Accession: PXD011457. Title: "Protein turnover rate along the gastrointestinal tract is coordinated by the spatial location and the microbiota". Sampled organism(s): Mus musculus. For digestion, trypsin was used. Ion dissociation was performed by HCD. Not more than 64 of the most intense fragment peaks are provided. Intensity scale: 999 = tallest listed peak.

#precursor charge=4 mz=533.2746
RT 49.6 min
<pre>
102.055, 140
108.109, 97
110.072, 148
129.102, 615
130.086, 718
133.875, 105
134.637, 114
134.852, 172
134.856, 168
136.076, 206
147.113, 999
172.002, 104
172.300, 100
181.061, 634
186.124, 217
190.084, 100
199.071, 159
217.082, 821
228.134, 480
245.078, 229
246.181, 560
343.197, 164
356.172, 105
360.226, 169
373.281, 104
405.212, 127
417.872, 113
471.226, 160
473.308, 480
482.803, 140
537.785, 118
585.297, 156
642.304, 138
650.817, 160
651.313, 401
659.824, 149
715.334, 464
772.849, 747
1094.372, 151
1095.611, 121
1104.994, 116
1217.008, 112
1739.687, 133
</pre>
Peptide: DEMARHLREYQDLLNVK
ID confidence: firm
Formula: C91H148N28O29S; Calculated monoisotopic mass: 2129.0688 Da; Intensity explained: 66%; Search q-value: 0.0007; Protein match: Desmin (Des, P31001); Residues: 378-394; Taxon: Mus musculus; Observed mass: 2129.069 Da; Order not fixed by the main ion series: D1-E2, M3-Y10
Marked peaks: 147.11 y1 | 217.08 a2 | 772.85 b12++ | 130.09 y1-NH3 | 129.10 y1-H2O | 246.18 y2 | 473.31 y4 | 228.13 int(LN) | 715.33 b11++ | 651.31 b10++ | 245.08 b2 | 136.08 imm(Y) | 360.23 y3 | 343.20 y3-NH3 | 110.07 imm(H) | 102.06 imm(E) | 642.30 b10-H2O++